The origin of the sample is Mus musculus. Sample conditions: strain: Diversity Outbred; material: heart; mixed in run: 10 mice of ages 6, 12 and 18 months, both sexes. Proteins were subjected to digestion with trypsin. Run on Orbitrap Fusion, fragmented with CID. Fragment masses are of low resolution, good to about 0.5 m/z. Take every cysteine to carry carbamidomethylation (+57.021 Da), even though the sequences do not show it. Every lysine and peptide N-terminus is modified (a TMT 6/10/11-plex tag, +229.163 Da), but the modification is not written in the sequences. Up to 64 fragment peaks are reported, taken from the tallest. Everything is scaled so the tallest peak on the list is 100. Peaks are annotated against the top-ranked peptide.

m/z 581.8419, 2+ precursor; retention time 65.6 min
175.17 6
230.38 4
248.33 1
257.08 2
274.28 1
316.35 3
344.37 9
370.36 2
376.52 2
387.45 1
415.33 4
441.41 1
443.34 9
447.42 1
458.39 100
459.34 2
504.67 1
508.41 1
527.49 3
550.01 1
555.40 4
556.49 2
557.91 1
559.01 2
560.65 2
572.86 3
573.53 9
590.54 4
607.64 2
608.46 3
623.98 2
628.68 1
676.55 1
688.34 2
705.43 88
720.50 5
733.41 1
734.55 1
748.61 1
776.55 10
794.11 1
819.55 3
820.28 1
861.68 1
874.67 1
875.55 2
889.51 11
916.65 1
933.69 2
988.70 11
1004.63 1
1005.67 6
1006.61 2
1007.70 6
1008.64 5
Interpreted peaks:
175.17: y1
458.39: y4
720.50: y6
819.55: y7
344.37: b1
443.34: b2
590.54: b3
705.43: b4
776.55: b5
889.51: b6
988.70: b7
555.40: y5-H2O
688.34: b4-NH3
316.35: a1
415.33: a2
572.86: prec-H2O(2+)
459.34: y4+i
556.49: y5-H2O+i
Interpretation: NVFN[+0.9840]ALVR
Confidence in the match: 99%
Modified residues: deamidation on N4 | Formula: C50[13C]4H88N13[15N]O14 | Intensity explained: 78% | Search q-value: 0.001 | Source protein: Mitochondrial 2-oxoglutarate/malate carrier protein (Slc25a11, Q9CR62)